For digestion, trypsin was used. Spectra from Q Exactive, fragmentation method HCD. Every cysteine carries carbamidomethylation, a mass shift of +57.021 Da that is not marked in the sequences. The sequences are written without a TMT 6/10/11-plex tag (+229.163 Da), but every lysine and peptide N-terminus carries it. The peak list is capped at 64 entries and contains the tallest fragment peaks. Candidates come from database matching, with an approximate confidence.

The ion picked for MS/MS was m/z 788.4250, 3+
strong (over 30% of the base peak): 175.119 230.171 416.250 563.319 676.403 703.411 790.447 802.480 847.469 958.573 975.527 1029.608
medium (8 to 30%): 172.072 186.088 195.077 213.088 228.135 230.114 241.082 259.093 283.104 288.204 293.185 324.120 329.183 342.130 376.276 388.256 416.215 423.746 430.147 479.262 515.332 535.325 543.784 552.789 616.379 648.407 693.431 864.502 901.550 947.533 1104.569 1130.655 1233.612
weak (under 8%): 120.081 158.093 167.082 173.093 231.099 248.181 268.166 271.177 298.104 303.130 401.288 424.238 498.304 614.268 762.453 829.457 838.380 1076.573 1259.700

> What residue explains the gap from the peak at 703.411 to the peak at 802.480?
The step is 99.069; valine (V) has residue mass 99.068 and matches it.

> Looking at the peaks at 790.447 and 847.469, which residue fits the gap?
Observed 57.022, residue mass 57.021, matched to glycine (G).

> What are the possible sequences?
WFLNGQEETAGVVSTNLIR, probability 99%

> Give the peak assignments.
175.119 → y_1
288.204 → y_2
401.288 → y_3
515.332 → y_4
616.379 → y_5
703.411 → y_6
802.480 → y_7
901.550 → y_8
958.573 → y_9
1029.608 → y_10
1130.655 → y_11
1259.700 → y_12
416.250 → b_1
563.319 → b_2
676.403 → b_3
790.447 → b_4
847.469 → b_5
975.527 → b_6
1104.569 → b_7
1233.612 → b_8
158.093 → y_1-17
271.177 → y_2-17
498.304 → y_4-17
829.457 → b_5-18
388.256 → a_1
535.325 → a_2
648.407 → a_3
762.453 → a_4
947.533 → a_6
1076.573 → a_7
172.072 → internal-NG
173.093 → internal-TA
186.088 → internal-GQ
213.088 → internal-ET-18
228.135 → internal-LN
230.114 → internal-TAG
231.099 → internal-ET
241.082 → internal-EE-18
259.093 → internal-EE
303.130 → internal-STN
329.183 → internal-TNL
416.215 → internal-STNL
120.081 → imm F
230.171 → whole tag